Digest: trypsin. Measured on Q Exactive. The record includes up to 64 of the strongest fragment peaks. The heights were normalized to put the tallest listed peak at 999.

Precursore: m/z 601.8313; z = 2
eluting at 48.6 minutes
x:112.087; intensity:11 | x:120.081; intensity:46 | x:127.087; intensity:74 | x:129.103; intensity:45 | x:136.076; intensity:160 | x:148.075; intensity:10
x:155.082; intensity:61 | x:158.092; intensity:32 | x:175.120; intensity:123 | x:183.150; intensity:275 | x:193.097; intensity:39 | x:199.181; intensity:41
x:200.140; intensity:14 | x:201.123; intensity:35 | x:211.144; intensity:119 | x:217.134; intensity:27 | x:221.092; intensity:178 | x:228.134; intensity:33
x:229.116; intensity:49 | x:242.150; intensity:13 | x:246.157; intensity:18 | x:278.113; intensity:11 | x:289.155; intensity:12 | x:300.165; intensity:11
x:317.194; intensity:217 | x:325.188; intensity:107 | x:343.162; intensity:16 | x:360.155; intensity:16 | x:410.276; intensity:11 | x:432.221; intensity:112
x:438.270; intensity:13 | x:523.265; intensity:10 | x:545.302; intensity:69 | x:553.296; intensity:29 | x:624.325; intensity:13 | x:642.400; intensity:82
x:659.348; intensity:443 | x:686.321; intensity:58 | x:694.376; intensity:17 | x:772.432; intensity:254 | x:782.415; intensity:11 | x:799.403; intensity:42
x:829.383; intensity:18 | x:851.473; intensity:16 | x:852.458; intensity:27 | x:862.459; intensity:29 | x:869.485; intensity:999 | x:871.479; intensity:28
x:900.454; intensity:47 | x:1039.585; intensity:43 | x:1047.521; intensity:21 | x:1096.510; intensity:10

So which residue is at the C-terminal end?
Arginine, R.

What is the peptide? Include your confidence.
YGIPLNIDAAR
Certainty: 99%

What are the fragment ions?
immonium R-NH3 = 112.087 | immonium Y = 136.076 | y1-NH3 = 158.092 | y1 = 175.120 | internal IP-CO = 183.150 | a2 = 193.097 | internal LN-CO = 200.140 | internal ID-CO = 201.123 | internal IP = 211.144 | b2 = 221.092 | internal LN = 228.134 | internal ID = 229.116 | y2 = 246.157 | y3-NH3 = 300.165 | y3 = 317.194 | internal PLN = 325.188 | internal NID = 343.162 | y4 = 432.221 | internal IPLN = 438.270 | y5 = 545.302 | internal PLNID = 553.296 | y6 = 659.348 | y7 = 772.432 | y8-H2O = 851.473 | y8-NH3 = 852.458 | y8 = 869.485 | y10 = 1039.585

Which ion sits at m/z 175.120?
The ion observed at m/z 175.120 is y1. It represents the last residue (R), charge 1+.